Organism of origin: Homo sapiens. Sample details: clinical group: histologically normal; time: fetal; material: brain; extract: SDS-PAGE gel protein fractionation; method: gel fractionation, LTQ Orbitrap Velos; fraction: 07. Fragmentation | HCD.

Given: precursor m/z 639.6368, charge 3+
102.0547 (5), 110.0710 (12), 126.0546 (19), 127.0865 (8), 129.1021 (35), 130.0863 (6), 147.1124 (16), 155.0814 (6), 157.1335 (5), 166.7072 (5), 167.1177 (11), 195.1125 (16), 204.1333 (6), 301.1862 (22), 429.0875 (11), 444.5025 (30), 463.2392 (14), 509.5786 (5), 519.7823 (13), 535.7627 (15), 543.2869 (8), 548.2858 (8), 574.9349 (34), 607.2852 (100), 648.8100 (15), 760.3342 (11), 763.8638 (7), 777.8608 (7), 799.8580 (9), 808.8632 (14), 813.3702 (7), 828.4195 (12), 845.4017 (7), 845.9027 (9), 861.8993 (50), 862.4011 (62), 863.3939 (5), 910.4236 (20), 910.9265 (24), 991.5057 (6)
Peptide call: PPPAEEPEARPDGEGSPGK
Confidence in the match: near certain
Modified residues: none
Molecular formula: C81H125N23O31
Calculated mass: 1915.8912 Da
Error: -1.4 ppm
Share of listed intensity explained: 70%
Residues whose order the peaks leave open: P7-E8, A9-S16
Assigned peaks:
102.05 imm. E
129.10 y1-H2O
130.09 y1-NH3
147.11 y1
167.12 a2
195.11 b2
204.13 y2
301.19 y3
535.76 y11^2+
574.93 y17^3+
607.29 y18^3+
648.81 y13^2+
777.86 y15^2+
799.86 b16-H2O^2+
808.86 b16^2+
813.37 y16^2+
861.90 y17^2+
862.40 y17^2+ isotope
910.42 y18^2+
910.93 y18^2+ isotope